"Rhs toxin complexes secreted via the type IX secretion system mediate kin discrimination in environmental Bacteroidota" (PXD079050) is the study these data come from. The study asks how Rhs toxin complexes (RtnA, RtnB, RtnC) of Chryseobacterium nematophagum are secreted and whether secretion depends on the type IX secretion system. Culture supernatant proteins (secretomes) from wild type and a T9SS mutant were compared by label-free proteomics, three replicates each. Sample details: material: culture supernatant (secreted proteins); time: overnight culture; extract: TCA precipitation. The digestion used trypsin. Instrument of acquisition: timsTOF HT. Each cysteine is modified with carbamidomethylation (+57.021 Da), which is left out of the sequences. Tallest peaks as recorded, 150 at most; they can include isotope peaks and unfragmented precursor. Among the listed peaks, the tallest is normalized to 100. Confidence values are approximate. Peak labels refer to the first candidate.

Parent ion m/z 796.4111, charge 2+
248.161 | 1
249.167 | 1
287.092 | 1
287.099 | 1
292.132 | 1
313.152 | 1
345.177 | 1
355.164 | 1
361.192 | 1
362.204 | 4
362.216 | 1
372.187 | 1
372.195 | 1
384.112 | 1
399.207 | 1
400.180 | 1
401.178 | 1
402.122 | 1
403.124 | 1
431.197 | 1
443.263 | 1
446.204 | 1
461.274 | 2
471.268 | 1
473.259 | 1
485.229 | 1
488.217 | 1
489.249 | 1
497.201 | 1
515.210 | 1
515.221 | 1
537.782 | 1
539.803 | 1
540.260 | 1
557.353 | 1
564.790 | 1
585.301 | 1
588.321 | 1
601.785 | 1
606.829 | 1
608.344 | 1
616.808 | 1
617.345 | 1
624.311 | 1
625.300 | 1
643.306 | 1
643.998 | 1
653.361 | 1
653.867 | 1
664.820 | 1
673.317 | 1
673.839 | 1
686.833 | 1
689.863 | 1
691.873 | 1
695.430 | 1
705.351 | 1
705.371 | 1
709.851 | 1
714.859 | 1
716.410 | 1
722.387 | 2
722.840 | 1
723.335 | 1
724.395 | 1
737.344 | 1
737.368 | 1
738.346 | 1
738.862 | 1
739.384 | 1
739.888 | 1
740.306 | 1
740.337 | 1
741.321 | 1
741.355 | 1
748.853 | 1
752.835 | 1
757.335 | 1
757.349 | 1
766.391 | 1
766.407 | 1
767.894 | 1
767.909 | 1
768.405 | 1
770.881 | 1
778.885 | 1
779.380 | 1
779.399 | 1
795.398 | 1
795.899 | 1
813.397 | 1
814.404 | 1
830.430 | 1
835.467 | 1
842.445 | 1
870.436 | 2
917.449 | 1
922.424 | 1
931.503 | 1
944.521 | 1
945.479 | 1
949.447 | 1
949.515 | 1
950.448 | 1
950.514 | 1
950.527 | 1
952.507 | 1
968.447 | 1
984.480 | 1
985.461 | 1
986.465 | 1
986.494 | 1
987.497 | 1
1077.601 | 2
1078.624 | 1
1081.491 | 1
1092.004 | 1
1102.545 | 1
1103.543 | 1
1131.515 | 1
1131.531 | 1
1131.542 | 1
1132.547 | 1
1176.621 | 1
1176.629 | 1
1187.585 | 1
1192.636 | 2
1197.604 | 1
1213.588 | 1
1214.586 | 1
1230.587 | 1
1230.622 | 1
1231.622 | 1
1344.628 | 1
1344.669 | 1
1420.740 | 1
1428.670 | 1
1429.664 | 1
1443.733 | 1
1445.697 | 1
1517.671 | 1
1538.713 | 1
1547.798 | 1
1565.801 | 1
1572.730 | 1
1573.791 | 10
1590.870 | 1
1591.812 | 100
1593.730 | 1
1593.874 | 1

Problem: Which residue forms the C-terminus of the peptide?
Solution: The residue is lysine (K).

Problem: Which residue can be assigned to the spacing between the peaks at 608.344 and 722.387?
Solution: The separation is 114.043, consistent with asparagine (N) at residue mass 114.043.

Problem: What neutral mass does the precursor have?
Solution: That works out to 1590.808 Da: (m/z − 1.00728) × 2.

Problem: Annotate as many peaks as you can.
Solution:
- y2, 248.16
- b4, 287.10
- b7-H2O++, 313.15
- y3-NH3, 345.18
- y3, 362.20
- a5, 372.19
- b5, 400.18
- y4-H2O, 443.26
- y4, 461.27
- b6-H2O, 497.20
- b6, 515.21
- y5, 608.34
- b7-H2O, 625.30
- b7, 643.31
- y11++, 653.36
- y11++ isotope, 653.87
- y6-NH3, 705.35
- y6, 722.39
- y13++, 739.38
- y13++ isotope, 739.89
- b8, 757.35
- y14++, 767.89
- y7, 835.47
- b9, 870.44
- y8-H2O, 931.50
- y8, 949.52
- y8 isotope, 950.51
- y8 isotope, 950.53
- b10, 984.48
- y9, 1077.60
- a11, 1103.54
- b11, 1131.54
- b11 isotope, 1132.55
- y10, 1192.64
- b12-NH3, 1213.59
- b12-NH3 isotope, 1214.59
- b12, 1230.62
- b13, 1344.67
- y12, 1420.74
- b14-NH3, 1428.67
- b14-NH3 isotope, 1429.66
- b14, 1445.70
- precursor, 1591.81

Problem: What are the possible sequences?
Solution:
1. GGGDLDKNLNFVNTK, probability 0.99

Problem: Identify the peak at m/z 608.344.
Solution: Assignment for m/z 608.344: y5, i.e. the last 5 residues (FVNTK), charge 1+.

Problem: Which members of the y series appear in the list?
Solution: y2, y3, y4, y5, y6, y7, y8, y9, y10, y11, y12, y13 and y14.

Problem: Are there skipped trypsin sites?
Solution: Number missed: 1, directly after K7.